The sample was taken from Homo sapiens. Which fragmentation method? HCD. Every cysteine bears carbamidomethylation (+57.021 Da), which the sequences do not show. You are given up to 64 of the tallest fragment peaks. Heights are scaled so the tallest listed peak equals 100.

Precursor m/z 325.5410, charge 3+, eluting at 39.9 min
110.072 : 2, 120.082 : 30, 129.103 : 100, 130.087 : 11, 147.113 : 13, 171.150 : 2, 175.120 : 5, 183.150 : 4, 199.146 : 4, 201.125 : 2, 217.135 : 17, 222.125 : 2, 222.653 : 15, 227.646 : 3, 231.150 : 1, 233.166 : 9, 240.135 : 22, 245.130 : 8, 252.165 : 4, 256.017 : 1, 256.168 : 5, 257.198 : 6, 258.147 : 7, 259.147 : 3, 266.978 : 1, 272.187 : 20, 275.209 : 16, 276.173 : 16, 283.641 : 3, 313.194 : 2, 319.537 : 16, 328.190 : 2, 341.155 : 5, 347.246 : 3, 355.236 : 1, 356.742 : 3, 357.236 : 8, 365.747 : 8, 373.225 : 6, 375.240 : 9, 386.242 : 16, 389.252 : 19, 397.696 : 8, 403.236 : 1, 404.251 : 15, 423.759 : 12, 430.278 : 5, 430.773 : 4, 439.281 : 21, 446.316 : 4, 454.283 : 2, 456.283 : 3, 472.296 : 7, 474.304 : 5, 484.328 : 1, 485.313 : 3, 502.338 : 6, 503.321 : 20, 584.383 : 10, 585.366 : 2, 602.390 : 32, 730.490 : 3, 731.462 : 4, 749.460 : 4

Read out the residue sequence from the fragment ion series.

Since the precursor at m/z 325.5410 has charge 3+, its neutral mass is 973.601 Da.

With water plus a proton (19.018) as the starting point, the y ladder from the C-terminus reads:
y1 147.113: +128.095 = K
y2 275.209: +128.096 = K
y3 404.251: +129.042 = E
y4 503.321: +99.070 = V
y5 602.390: +99.069 = V
y6 730.490: +128.100 = K
Difference between MH+ and the last y ion: 244.12 = a gap that may be F + P, or L/I + M (this step gives no order)

b series, read from the N-terminus, beginning at a proton (1.007):
b2 245.130: +244.123 = a gap that may be F + P, or L/I + M (this step gives no order)
b3 373.225: +128.095 = K
b4 472.296: +99.071 = V

Result: (244.123 Da)KVVEKK, incomplete where a mass is shown.

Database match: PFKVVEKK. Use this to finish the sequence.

Gap 244.123 -> PF (244.121)
Whole peptide: calculated 973.596 Da, measured 973.601.

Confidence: 99%
Identified fragments: 120.082 (immonium F); 129.103 (y1-H2O+); 130.087 (y1-NH3+); 147.113 (y1+); 171.150 (int(VV-CO)); 199.146 (int(VV)); 217.135 (a2+); 227.646 (b4-H2O++); 240.135 (int(EK-H2O)); 245.130 (b2+); 252.165 (y4++); 257.198 (y2-H2O+); 258.147 (int(EK)); 275.209 (y2+); 276.173 (int(FK)); 319.537 (p-H2O+++); 328.190 (int(VVE)); 356.742 (y6-H2O++); 357.236 (y6-NH3++); 365.747 (y6++); 373.225 (b3+); 375.240 (int(FKV)); 386.242 (y3-H2O+); 404.251 (y3+); 430.278 (y7-H2O++); 430.773 (y7-NH3++); 439.281 (y7++); 454.283 (b4-H2O+); 456.283 (int(KVVE)); 472.296 (b4+); 485.313 (y4-H2O+); 503.321 (y4+); 584.383 (y5-H2O+); 585.366 (y5-NH3+); 602.390 (y5+); 730.490 (y6+)